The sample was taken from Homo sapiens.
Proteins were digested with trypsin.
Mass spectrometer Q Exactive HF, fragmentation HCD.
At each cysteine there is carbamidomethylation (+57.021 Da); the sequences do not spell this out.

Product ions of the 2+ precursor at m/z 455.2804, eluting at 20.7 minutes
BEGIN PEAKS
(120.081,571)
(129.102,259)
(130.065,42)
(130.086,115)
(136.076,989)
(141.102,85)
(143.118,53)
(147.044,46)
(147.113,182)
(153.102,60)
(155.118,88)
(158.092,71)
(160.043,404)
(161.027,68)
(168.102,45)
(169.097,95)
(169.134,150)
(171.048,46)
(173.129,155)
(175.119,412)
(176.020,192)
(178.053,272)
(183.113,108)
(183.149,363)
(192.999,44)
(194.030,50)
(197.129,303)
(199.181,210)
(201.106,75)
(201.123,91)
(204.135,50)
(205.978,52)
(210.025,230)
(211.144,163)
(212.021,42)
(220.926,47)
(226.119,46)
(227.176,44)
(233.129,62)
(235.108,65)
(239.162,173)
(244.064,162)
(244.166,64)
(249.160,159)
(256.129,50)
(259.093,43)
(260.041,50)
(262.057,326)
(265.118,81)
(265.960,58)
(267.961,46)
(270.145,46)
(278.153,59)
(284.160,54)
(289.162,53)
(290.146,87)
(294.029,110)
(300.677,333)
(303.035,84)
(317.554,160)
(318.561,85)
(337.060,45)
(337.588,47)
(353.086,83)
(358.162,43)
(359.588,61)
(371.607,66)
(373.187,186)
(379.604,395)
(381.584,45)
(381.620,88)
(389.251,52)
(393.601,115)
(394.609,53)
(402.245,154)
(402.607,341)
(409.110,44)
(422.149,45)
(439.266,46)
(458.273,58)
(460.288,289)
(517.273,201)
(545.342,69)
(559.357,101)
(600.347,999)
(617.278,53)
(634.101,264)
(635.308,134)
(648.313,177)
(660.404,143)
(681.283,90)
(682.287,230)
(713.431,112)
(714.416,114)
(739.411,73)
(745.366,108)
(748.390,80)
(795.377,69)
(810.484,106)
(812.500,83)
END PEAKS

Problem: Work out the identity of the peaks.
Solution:
175.119  y1 +R
600.347  y5
300.677  y5++
713.431  y6 +I
810.484  y7 +P
197.129  b2 +VP
158.092  y1-NH3
389.251  b4-H2O
169.134  a2

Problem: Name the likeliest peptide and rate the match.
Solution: VPIPQVTR (probable, 90%)
Likely co-fragmented peptide: YPMDLGGR/2 at m/z 454.72, with y3 289.162, y4 402.245, y5 517.273, y6 648.313, y7 745.366